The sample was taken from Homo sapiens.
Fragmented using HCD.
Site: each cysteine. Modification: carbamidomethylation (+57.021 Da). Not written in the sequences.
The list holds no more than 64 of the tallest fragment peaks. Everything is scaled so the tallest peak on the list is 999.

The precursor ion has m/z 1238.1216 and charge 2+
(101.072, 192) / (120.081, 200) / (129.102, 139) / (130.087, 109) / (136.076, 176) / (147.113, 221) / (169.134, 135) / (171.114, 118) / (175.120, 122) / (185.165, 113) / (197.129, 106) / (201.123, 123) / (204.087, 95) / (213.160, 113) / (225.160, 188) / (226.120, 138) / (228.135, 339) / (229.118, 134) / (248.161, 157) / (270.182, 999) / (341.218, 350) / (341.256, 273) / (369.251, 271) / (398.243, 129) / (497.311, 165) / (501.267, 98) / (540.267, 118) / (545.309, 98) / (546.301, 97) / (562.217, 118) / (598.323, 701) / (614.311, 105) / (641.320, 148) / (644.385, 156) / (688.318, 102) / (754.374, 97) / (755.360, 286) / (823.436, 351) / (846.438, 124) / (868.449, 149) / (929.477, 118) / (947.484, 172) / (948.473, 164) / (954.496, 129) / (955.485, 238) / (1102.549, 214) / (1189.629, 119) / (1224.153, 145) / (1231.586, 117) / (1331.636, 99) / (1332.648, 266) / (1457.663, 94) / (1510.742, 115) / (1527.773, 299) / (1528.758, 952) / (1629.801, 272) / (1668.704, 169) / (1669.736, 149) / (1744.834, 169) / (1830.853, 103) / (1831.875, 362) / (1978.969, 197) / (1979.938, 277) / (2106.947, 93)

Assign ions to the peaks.
147.113 = y1; 248.161 = y2; 540.267 = y4; 641.320 = y5; 755.360 = y6; 868.449 = y7; 955.485 = y8; 1102.549 = y9; 1231.586 = y10; 1332.648 = y11; 1528.758 = y13; 1629.801 = y14; 1744.834 = y15; 1831.875 = y16; 270.182 = b3; 369.251 = b4; 497.311 = b5; 644.385 = b6; 846.438 = b8; 947.484 = b9; 130.087 = y1-NH3; 1510.742 = y13-H2O; 929.477 = b9-H2O; 129.102 = a2; 341.256 = a4; 169.134 = internal PV-CO; 171.114 = internal GL; 185.165 = internal LV-CO; 197.129 = internal PV; 201.123 = internal VT; 213.160 = internal LV; 228.135 = internal VQ; 341.218 = internal LVQ; 398.243 = internal GLVQ; 101.072 = Q immonium; 120.081 = F immonium; 136.076 = Y immonium

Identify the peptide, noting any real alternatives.
VGLVQFSDTPVTEFSLNTYQ(+0.98)TK (99%)

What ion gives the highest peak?
m/z 270.182 is assigned as b3, that is, the first 3 residues (VGL), charge 1+.

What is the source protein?
Collagen alpha-3(VI) chain (COL6A3, P12111), residues 678 to 699.

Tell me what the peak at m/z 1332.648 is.
What appears at m/z 1332.648 is y11, namely the last 11 residues (TEFSLNTYQTK), charge 1+.